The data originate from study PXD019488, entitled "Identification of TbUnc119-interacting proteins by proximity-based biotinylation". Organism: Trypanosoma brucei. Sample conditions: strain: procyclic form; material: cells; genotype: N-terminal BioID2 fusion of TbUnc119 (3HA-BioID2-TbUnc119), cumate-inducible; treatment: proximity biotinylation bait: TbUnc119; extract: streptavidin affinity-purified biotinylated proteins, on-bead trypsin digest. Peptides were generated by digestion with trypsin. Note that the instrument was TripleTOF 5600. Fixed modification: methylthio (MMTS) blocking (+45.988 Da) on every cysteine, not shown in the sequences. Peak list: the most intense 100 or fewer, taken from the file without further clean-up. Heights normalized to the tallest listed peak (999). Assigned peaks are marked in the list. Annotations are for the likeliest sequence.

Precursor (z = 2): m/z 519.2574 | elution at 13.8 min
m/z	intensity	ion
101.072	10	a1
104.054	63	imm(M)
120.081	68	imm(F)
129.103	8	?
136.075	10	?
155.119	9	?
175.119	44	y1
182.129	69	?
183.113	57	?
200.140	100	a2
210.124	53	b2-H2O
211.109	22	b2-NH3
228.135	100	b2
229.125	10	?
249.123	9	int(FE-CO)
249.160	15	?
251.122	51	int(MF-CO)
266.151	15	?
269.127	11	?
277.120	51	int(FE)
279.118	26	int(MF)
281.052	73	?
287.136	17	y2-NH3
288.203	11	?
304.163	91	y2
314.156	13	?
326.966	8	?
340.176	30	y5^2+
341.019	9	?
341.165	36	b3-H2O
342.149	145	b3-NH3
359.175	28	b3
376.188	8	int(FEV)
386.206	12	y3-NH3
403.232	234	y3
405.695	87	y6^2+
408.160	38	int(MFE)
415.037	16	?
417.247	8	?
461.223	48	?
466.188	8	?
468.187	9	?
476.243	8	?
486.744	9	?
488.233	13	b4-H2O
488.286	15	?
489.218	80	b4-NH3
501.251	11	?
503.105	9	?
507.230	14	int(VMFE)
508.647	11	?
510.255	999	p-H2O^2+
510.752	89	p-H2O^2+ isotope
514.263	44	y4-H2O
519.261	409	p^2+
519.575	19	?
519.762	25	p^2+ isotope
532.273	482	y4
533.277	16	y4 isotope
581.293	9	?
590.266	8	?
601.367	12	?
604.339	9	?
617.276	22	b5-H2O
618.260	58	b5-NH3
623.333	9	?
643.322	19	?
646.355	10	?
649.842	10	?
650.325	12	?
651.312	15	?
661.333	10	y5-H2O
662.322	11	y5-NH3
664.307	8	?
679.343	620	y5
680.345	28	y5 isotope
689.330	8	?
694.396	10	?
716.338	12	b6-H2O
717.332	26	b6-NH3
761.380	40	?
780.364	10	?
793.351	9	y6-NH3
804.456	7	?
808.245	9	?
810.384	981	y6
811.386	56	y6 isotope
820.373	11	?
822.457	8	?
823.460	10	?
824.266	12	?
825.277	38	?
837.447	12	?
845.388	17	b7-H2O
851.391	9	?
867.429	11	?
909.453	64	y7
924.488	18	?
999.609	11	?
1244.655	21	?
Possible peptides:
* QVMFEVER: 0.99
Monoisotopic mass: 1036.5012 Da; Matched intensity: 86%; Backbone bonds with an ion: 7 of 7; Protein match: GMP phosphodiesterase delta subunit domain-containing protein (30M24.290, Q586Q9); Organism: Trypanosoma brucei; Measured neutral mass: 1036.500 Da; Residues whose order the peaks leave open: none